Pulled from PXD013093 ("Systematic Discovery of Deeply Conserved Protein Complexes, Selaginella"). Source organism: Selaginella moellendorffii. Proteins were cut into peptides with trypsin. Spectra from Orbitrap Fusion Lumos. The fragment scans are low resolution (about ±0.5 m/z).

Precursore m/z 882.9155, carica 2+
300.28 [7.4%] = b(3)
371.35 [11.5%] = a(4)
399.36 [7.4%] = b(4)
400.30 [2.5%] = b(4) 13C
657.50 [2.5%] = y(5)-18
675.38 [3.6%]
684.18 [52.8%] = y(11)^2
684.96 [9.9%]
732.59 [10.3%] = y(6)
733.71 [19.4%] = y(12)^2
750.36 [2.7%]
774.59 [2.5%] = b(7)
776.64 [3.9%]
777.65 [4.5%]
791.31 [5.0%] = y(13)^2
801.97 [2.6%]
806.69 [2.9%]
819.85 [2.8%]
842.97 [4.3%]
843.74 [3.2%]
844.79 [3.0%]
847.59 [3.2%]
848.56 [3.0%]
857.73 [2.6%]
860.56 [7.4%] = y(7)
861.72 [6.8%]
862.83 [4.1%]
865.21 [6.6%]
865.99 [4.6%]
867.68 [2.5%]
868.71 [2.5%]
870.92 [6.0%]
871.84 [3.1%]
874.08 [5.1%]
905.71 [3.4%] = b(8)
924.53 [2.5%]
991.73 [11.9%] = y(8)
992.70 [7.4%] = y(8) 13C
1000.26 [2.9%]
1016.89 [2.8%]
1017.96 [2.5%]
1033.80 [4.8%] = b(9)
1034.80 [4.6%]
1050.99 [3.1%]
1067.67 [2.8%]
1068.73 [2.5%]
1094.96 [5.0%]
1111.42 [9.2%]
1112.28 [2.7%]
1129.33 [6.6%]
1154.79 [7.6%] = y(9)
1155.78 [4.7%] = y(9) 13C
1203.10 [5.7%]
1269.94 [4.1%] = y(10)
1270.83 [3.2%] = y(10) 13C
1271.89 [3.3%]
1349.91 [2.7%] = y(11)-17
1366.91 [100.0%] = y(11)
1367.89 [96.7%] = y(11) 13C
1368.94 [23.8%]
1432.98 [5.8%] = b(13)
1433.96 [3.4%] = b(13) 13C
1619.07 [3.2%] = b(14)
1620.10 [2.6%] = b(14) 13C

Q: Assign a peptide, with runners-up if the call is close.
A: LADVPDYMQGNEVWK - very strong

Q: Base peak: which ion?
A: At m/z 1366.91: y(11), corresponding to the last 11 residues (PDYMQGNEVWK), charge 1+.